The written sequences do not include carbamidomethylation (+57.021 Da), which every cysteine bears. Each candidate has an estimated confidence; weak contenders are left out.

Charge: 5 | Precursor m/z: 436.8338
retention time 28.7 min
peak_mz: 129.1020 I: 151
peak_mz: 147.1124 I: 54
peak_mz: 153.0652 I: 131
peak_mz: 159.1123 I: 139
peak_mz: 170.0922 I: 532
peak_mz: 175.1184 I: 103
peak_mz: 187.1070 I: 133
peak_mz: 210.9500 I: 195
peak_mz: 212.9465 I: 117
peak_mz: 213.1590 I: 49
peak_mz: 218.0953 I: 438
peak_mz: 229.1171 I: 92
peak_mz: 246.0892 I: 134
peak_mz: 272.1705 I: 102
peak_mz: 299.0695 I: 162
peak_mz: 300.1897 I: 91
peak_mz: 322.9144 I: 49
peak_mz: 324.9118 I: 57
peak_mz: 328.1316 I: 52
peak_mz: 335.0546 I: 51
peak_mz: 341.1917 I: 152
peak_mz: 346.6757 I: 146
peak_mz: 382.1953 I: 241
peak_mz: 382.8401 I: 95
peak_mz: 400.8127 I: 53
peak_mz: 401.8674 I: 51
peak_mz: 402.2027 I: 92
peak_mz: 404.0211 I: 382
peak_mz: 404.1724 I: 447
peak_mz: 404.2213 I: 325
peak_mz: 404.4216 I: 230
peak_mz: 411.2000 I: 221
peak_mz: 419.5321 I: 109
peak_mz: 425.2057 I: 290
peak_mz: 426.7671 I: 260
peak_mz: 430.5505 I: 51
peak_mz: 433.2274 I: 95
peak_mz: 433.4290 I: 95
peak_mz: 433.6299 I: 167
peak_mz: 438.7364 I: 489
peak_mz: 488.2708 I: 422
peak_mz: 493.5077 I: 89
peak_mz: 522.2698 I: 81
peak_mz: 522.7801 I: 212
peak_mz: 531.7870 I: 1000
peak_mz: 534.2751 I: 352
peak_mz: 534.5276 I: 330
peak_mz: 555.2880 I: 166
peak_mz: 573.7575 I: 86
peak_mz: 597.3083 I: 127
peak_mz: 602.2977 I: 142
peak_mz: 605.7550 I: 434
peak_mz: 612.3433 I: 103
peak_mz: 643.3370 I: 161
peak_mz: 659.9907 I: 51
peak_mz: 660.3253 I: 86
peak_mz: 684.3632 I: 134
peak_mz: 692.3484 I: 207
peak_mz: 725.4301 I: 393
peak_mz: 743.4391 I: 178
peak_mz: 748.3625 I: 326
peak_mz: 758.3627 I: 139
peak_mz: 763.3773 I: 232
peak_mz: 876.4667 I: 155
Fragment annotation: 147.11 (y1), 341.19 (y3), 555.29 (y5), 692.35 (y6), 346.68 (y6^2), 763.38 (y7), 382.20 (y7^2), 488.27 (y9^2), 531.79 (y10^2), 129.10 (y1-18), 187.11 (y2-17), 522.78 (y10-18^2), 433.23 (precursor-17^5), 300.19 (internal SIV), 433.43 (precursor-17^5 13C), 433.63 (precursor-17^5 13C2)
Likeliest peptide: FPVENIRNFSIVAHVDHGK picked at isotope +1
Reliability: 90%
Runners-up: none close
Source protein: Translation factor GUF1, mitochondrial (GUF1, Q8N442)
Neutral mass: 2179.133 Da (M+1 peak)
Order taken from the database: F1-F9, I11-V12, V15-D16, H17-G18

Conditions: The sample originates from Homo sapiens. Digestion: trypsin. Precursors were fragmented using HCD.